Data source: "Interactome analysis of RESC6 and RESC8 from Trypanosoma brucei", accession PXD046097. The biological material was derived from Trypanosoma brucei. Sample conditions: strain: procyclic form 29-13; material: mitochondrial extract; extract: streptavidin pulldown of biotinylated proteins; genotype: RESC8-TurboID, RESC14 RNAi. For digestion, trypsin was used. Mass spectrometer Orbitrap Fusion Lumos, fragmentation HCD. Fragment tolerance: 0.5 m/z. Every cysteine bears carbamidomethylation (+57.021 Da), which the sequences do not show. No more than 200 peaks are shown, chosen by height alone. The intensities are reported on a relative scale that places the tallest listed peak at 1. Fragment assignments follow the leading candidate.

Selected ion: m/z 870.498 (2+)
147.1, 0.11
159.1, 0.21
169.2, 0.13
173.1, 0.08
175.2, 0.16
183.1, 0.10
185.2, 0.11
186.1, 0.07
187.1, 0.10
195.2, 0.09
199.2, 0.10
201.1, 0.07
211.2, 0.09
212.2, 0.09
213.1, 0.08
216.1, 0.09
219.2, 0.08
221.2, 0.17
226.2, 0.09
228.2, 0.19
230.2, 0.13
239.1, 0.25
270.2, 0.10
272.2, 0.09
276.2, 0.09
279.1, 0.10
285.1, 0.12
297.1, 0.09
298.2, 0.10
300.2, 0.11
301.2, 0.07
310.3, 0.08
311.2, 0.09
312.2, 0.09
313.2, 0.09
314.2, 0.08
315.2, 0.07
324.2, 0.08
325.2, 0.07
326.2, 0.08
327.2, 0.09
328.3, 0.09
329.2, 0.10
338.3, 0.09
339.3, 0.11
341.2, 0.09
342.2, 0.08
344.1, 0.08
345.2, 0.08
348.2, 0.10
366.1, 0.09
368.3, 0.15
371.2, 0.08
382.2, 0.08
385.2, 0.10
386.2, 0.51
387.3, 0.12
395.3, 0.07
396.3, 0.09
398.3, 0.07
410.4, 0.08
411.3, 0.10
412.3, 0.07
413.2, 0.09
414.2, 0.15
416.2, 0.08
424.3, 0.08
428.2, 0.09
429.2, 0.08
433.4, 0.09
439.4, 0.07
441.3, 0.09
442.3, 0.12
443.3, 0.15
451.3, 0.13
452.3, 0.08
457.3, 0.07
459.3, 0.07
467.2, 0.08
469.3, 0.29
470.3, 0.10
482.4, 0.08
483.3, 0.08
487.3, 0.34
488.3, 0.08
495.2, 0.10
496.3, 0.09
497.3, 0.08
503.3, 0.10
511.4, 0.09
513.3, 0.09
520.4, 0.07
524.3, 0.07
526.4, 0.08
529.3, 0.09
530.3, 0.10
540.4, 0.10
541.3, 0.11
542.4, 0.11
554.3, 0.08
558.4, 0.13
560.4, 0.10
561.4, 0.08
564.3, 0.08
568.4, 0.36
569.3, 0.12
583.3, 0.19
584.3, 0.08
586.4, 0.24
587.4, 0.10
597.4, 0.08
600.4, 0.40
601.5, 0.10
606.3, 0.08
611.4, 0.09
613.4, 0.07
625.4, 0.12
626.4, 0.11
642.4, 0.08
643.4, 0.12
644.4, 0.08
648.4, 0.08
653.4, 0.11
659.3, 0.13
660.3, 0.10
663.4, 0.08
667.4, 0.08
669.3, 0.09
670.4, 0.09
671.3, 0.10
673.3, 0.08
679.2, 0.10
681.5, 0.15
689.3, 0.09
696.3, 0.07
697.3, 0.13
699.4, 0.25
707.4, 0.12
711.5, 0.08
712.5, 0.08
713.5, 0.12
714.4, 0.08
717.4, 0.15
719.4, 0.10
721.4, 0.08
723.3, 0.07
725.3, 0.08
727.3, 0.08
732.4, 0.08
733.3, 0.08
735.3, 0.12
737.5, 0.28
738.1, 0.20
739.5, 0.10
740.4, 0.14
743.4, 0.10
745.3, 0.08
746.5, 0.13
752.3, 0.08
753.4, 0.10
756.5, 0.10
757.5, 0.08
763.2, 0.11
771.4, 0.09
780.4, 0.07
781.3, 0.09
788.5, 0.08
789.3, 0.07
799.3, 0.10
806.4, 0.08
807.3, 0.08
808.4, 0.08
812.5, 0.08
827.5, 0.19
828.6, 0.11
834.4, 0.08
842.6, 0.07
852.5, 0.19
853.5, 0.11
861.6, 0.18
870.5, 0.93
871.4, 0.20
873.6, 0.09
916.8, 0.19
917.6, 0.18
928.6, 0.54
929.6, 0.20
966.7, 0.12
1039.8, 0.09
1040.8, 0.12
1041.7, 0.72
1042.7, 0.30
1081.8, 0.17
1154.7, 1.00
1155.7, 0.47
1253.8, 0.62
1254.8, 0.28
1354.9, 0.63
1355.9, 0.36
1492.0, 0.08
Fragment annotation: {"175.2": "y1+", "503.3": "y4+", "600.4": "y5+", "713.5": "y6+", "827.5": "y7+", "928.6": "y8+", "1041.7": "y9+", "1154.7": "y10+", "1253.8": "y11+", "1354.9": "y12+", "1492.0": "y13+", "386.2": "b3+", "487.3": "b4+", "586.4": "b5+", "699.4": "b6+", "812.5": "b7+", "368.3": "b3-H2O+", "469.3": "b4-H2O+", "568.4": "b5-H2O+", "681.5": "b6-H2O+", "221.2": "a2+", "459.3": "a4+", "558.4": "a5+", "861.6": "precursor-H2O++", "387.3": "b3+ isotope", "470.3": "b4-H2O+ isotope", "488.3": "b4+ isotope", "569.3": "b5-H2O+ isotope", "587.4": "b5+ isotope", "601.5": "y5+ isotope", "828.6": "y7+ isotope", "929.6": "y8+ isotope", "1042.7": "y9+ isotope", "1155.7": "y10+ isotope", "1254.8": "y11+ isotope", "1355.9": "y12+ isotope"}
Candidates: {"TFHTVIITNIPQISR": "confident, 99%"}
Modifications: none
Elemental formula: C79H130N22O22
Calculated mass: 1738.9730 Da
Backbone bonds with an ion: 11 of 14
Measured neutral mass: 1738.981 Da
Order not shown by the fragments: T1-F2, Q12-S14